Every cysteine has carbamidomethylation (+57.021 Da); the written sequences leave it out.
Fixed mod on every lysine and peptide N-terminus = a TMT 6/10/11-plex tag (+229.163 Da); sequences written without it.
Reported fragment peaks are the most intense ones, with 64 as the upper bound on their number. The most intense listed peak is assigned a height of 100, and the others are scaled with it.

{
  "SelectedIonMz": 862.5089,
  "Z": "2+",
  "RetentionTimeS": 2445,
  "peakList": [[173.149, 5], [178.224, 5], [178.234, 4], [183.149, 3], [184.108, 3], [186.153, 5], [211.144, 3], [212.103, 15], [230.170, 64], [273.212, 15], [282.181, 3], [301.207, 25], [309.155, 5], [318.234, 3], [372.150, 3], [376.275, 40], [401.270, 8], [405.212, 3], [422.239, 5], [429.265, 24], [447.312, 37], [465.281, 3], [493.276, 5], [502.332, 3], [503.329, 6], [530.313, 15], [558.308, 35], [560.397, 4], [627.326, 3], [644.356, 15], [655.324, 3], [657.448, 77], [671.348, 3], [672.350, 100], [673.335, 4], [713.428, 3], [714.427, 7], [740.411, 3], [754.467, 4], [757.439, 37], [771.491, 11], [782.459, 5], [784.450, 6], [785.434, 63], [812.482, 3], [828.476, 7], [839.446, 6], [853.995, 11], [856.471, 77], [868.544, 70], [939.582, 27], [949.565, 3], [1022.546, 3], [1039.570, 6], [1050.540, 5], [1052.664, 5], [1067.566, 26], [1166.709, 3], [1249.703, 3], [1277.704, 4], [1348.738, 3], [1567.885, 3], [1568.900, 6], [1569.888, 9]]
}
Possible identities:
1. AQENIAPNPLAK - 99%
Chemical formula: C71[13C]8H132N18[15N]2O22; Theoretical neutral mass: 1723.0034 Da; Error: -0.1 ppm; Explained intensity: 90%; Bonds covered: 11 of 11; Protein match: Protein OSCP1 (Oscp1, Q4QQS3); Organism: Rattus norvegicus; Measured neutral mass: 1723.003 Da
Fragment matches: 183.149: int PL-CO | 184.108: int PN-CO | 211.144: int PL | 212.103: int PN | 230.170: intact tag | 273.212: a1 | 282.181: int IAP | 301.207: b1 | 309.155: int PNP | 372.150: int QEN | 376.275: y1 | 401.270: a2 | 422.239: int PNPL | 429.265: b2 | 447.312: y2 | 493.276: int PNPLA | 530.313: a3 | 558.308: b3 | 560.397: y3 | 644.356: a4 | 655.324: b4-NH3 | 657.448: y4 | 672.350: b4 | 754.467: y5-NH3 | 757.439: a5 | 771.491: y5 | 785.434: b5 | 828.476: a6 | 839.446: b6-NH3 | 853.995: precursor-NH3^2 | 856.471: b6 | 868.544: y6 | 939.582: y7 | 1039.570: a8 | 1050.540: b8-NH3 | 1052.664: y8 | 1067.566: b8 | 1166.709: y9 | 1249.703: a10 | 1277.704: b10 | 1348.738: b11

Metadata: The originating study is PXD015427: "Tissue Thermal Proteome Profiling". This sample is of Rattus norvegicus origin. The peptides result from digestion with trypsin. The instrument was Q Exactive, and the fragmentation method was HCD.